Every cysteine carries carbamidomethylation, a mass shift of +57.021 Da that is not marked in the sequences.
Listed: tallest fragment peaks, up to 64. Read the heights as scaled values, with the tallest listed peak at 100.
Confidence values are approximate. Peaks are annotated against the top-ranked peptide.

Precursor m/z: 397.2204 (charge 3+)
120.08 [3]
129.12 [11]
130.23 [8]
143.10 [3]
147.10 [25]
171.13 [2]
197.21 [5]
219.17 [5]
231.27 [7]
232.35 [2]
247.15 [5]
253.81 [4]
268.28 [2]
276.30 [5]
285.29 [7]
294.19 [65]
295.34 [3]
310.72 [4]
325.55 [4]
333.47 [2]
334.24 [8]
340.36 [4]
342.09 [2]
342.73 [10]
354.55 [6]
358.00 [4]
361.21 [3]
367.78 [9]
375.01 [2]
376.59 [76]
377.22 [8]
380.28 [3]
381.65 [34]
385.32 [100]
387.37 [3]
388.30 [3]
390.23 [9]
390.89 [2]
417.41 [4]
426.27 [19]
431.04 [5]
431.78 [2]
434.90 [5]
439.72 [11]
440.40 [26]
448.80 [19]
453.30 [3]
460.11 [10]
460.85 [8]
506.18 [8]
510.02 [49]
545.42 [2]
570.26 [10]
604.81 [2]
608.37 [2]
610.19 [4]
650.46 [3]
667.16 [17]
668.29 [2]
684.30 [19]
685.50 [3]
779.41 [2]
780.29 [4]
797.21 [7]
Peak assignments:
147.10 y1
294.19 y2
310.72 y5²⁺
453.30 y8²⁺
143.10 b2²⁺
570.26 b5
684.30 b6
342.73 b6²⁺
448.80 b8²⁺
129.12 y1-H2O
380.28 b3-H2O
390.23 b7-H2O²⁺
439.72 b8-H2O²⁺
685.50 b6 isotope
Suggested sequence: FHIGDNLVFK
Assignment confidence: high
Calculated mass: 1188.6291 Da
Precursor mass error: +8.6 ppm
Bond coverage: 5 of 9
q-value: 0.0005
From protein: Os08g0273300 protein (Os08g0273300, A3BRE9)
Protein positions: 55-64
Observed mass: 1188.639 Da

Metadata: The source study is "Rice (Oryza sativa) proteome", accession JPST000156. The sample was sourced from Oryza sativa. Proteins were digested with trypsin. MS instrument: LTQ Orbitrap. Fragment tolerance: 0.5 m/z.